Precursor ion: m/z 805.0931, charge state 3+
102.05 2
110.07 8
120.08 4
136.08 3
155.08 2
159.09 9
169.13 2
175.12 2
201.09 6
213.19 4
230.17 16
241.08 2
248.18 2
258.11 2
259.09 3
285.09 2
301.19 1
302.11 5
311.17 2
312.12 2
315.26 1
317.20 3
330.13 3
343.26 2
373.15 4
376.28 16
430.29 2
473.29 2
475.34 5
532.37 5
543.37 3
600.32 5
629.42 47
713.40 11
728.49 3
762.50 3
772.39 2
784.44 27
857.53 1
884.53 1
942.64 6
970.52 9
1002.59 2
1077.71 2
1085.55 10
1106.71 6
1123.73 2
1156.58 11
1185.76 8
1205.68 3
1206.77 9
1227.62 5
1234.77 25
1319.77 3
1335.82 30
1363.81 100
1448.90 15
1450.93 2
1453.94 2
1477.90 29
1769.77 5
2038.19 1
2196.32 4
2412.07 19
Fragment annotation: 102.05 -> imm(E), 159.09 -> imm(W), 230.17 -> tag ion, 258.11 -> DAA internal, 312.12 -> AEE-18 internal, 317.20 -> b1, 330.13 -> AEE internal, 373.15 -> AWD internal, 376.28 -> y1, 475.34 -> y2, 532.37 -> y3, 600.32 -> b4, 629.42 -> y4, 713.40 -> b5, 728.49 -> y5, 784.44 -> b6, 857.53 -> y6, 970.52 -> b7, 1085.55 -> b8, 1156.58 -> b9, 1227.62 -> b10
Candidates:
1. [TMT6plex]-SPGELAWDAAEEAEVPGVK[TMT6plex] (99%)
Formula: C102[13C]8H171N23[15N]2O35
Calculated mass: 2412.2579 Da
Precursor mass error: -0.2 ppm
Bonds covered: 14 of 18
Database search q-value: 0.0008
Precursor neutral mass: 2412.257 Da
Order not shown by the fragments: P2-E4, E11-A13

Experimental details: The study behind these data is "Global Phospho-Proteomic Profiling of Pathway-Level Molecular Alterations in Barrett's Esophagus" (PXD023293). The sample comes from Homo sapiens. The peptides result from digestion with trypsin. Analysis was carried out on Q Exactive HF-X. Where isotope peaks gave a fragment's charge, it was converted to its singly charged m/z.